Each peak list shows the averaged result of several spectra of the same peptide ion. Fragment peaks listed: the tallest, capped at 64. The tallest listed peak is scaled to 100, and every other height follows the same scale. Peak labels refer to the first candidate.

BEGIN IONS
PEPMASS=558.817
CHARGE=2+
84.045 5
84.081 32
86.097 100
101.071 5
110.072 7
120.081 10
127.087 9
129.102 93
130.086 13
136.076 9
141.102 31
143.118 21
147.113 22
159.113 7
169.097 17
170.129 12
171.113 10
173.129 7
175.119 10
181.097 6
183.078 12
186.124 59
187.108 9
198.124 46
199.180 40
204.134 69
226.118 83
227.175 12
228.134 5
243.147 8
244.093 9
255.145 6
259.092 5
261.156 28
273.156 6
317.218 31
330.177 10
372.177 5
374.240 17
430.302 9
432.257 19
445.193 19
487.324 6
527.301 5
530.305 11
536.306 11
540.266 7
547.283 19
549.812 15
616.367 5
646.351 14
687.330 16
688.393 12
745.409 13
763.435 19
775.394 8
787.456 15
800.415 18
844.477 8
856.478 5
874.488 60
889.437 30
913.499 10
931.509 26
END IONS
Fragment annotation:
147.113,y1 +K
204.134,y2 +G
317.218,y3 +L
430.302,y4 +I
688.393,y6 +EE
787.456,y7 +V
931.509,y8 +S(cam)
530.305,y9++ +K
186.124,b2 +GK
330.177,b3 +S(cam)
687.330,b6 +VEE
800.415,b7 +I
913.499,b8 +L
129.102,y1-H2O
130.086,y1-NH3
187.108,y2-NH3
169.097,b2-NH3
549.812,precursor-H2O++
372.177,internal-EEI
84.045,imm. E-H2O
84.081,imm. K-NH3
86.097,imm. L/I
Peptide: GKS(cam)VEEILGK (very strong, 99%)
Chemical formula: C48H85N13O17
Intensity explained: 47%
Protein: Small ribosomal subunit protein uS5 (rpsE, P0A7W1)
Residues: 158-167
Taxon: Escherichia coli

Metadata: Species sampled: Escherichia coli. Which fragmentation method? HCD.